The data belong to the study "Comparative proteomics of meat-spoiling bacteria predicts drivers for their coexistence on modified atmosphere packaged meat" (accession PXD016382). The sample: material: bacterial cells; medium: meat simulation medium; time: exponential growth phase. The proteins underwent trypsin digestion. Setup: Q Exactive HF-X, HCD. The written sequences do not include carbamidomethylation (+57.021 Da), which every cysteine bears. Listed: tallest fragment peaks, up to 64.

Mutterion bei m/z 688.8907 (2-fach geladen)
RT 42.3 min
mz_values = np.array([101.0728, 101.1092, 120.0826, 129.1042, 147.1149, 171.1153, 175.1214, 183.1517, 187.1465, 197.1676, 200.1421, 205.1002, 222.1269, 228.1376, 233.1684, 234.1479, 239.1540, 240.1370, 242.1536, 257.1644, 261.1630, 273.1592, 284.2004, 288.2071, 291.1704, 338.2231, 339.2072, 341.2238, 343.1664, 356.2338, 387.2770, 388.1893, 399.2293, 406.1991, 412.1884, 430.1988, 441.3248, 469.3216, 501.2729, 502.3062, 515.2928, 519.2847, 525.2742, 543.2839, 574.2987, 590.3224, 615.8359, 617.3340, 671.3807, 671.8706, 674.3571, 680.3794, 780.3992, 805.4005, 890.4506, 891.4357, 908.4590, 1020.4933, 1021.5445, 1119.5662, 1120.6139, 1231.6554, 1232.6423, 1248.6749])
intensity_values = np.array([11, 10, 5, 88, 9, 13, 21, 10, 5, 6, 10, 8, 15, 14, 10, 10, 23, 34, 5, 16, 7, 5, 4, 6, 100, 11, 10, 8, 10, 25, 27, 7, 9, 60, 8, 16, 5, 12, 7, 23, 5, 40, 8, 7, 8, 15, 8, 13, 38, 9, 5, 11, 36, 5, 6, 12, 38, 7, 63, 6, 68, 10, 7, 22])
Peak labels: 101.0728 Q immonium, 101.1092 a1+, 175.1214 y1+, 200.1421 internal-QV-CO, 228.1376 internal-QV, 239.1540 b2-H2O+, 240.1370 b2-NH3+, 242.1536 internal-LQ, 257.1644 b2+, 288.2071 y2+, 338.2231 b3-H2O+, 339.2072 b3-NH3+, 341.2238 internal-QVL, 356.2338 b3+, 387.2770 y3+, 441.3248 a4+, 469.3216 b4+, 502.3062 y4+, 615.8359 y10-H2O++, 617.3340 y5+, 680.3794 parent-NH3++, 780.3992 y6+, 890.4506 y7-H2O+, 891.4357 y7-NH3+, 908.4590 y7+, 1021.5445 y8+, 1120.6139 y9+, 1231.6554 y10-NH3+, 1248.6749 y10+
Suggested sequence: KQVLQYDDVLR [0.99]
Molecular formula: C61H101N17O19
Precursor error: +15.2 ppm
Matched intensity: 49%
Source protein: Protein translocase subunit SecA (secA, A0A2X0R1Y7)
Protein positions: 592-602
Species: Brochothrix thermosphacta
Neutral mass: 1375.767 Da
Order taken from the database: none